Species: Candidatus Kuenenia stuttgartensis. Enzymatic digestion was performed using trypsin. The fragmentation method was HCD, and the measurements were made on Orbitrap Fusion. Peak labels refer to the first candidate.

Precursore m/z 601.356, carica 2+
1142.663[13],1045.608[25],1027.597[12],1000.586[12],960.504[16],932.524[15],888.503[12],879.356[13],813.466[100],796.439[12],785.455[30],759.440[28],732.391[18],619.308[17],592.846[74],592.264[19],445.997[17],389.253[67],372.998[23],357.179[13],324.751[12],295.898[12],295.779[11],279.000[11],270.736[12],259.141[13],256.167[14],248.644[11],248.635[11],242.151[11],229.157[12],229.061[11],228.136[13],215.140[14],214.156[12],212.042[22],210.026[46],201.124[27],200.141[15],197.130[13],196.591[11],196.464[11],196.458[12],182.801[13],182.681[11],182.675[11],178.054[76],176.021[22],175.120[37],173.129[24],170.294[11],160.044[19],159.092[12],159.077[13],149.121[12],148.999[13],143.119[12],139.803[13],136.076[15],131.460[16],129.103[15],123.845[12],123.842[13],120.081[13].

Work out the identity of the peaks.
175.120: y1, 389.253: y3, 785.455: y7, 932.524: y8, 1045.608: y9, 813.466: b7, 1027.597: b9, 259.141: y2-NH3, 796.439: b7-NH3, 592.846: prec-NH3²⁺, 120.081: F immonium

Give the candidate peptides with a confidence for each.
RLFPAIDITR - secure, 99%

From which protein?
Transcription termination factor Rho (rho, Q1PUV0, Kuenenia stuttgartiensis), residues 385 to 394.